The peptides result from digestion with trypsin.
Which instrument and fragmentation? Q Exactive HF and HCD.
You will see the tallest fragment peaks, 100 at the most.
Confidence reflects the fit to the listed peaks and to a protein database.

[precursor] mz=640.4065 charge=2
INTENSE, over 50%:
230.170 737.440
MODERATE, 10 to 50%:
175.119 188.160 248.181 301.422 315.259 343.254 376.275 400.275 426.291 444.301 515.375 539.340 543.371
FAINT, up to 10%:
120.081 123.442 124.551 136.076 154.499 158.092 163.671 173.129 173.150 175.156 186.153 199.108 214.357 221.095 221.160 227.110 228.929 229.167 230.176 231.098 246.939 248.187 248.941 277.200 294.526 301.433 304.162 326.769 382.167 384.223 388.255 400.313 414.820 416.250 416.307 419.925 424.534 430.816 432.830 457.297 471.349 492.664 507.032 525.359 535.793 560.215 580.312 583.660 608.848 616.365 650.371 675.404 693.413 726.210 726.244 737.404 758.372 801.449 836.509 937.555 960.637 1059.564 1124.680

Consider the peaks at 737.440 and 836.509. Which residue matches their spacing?
The gap amounts to 99.069; the matching residue is valine (V) at residue mass 99.068.

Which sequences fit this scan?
{"[TMT6plex]-LTVPTYK[TMT6plex]": "95%"}

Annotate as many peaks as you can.
136.08 (Imm-Y); 199.11 (int(PT)); 230.17 (cleaved tag); 315.26 (a1); 343.25 (b1); 376.28 (y1); 416.31 (a2); 426.29 (b2-H2O); 444.30 (b2); 515.38 (a3); 525.36 (b3-H2O); 539.34 (y2); 543.37 (b3); 737.44 (y4); 836.51 (y5); 937.56 (y6)

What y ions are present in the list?
y1, y2, y4, y5 and y6.